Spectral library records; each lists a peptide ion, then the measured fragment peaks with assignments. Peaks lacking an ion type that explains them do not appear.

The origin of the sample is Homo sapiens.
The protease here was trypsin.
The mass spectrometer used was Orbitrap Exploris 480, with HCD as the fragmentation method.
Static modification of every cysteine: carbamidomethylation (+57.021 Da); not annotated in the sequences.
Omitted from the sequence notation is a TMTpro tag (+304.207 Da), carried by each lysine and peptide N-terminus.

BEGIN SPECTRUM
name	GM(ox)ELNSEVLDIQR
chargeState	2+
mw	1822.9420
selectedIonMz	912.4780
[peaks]
416.2613 -- 1.00 [y3]; 880.4785 -- 0.52 [prec-CH4SO²⁺]; 175.1188 -- 0.46 [y1]; 743.4406 -- 0.16 [y6]; 362.2356 -- 0.15 [b1]; 305.2143 -- 0.14 [intact tag]; 1186.6436 -- 0.13 [y10]; 574.3149 -- 0.13 [b3-CH4SO]
286.1509 -- 0.12 [y2-NH3]; 1017.5177 -- 0.12 [b7-CH4SO]; 1073.5565 -- 0.11 [y9]; 303.1774 -- 0.11 [y2]; 531.2880 -- 0.10 [y4]; 1344.6968 -- 0.10 [b10-CH4SO]; 959.5152 -- 0.09 [y8]; 1315.6835 -- 0.08 [y11]
801.4423 -- 0.08 [b5-CH4SO]; 687.4003 -- 0.08 [b4-CH4SO]; 334.2406 -- 0.07 [a1]
END SPECTRUM
Estimated confidence: 99%